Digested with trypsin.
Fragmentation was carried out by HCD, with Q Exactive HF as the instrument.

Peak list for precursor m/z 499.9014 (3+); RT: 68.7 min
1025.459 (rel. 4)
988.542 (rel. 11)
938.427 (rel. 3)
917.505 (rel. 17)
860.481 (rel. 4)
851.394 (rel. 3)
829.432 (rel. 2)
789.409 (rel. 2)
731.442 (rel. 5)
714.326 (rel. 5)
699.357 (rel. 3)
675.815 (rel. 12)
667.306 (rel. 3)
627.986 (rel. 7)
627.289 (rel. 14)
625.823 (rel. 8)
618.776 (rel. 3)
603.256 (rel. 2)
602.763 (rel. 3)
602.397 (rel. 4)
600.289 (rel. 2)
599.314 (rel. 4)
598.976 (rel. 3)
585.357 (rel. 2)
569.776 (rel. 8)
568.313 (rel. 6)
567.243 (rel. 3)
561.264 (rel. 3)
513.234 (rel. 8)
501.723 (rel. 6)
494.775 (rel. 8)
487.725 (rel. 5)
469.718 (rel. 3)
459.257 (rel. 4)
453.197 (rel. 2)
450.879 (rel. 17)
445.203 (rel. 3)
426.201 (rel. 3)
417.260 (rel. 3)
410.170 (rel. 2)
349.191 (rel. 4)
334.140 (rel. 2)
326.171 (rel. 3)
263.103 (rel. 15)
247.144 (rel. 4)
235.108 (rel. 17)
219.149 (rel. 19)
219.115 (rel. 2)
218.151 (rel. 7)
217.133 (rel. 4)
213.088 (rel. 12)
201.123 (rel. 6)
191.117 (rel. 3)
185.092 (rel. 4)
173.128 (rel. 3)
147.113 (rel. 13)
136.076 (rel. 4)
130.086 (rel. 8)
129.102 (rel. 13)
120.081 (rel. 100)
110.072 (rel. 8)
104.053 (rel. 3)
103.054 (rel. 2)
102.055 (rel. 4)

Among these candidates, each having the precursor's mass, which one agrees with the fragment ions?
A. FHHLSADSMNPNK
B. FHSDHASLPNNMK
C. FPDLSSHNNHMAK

FPDLSSHNNHMAK (C).

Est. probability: 0.99
Explained peaks: 120.081 = F immonium; 450.879 = y12^3; 627.289 = y11^2; 147.113 = y1; 129.102 = y1-H2O; 213.088 = int(PD); 675.815 = y12^2; 110.072 = H immonium; 569.776 = y10^2; 130.086 = y1-NH3; 513.234 = y9^2; 218.151 = y2; 201.123 = y2-NH3; 185.092 = int(PD-CO); 349.191 = y3; 217.133 = a2; 1025.459 = y9; 104.053 = M immonium; 618.776 = y11-NH3^2; 561.264 = y10-NH3^2; 469.718 = y8^2; 667.306 = y12-NH3^2; 426.201 = y7^2; 938.427 = y8; 851.394 = y7; 326.171 = int(PDL); 600.289 = y5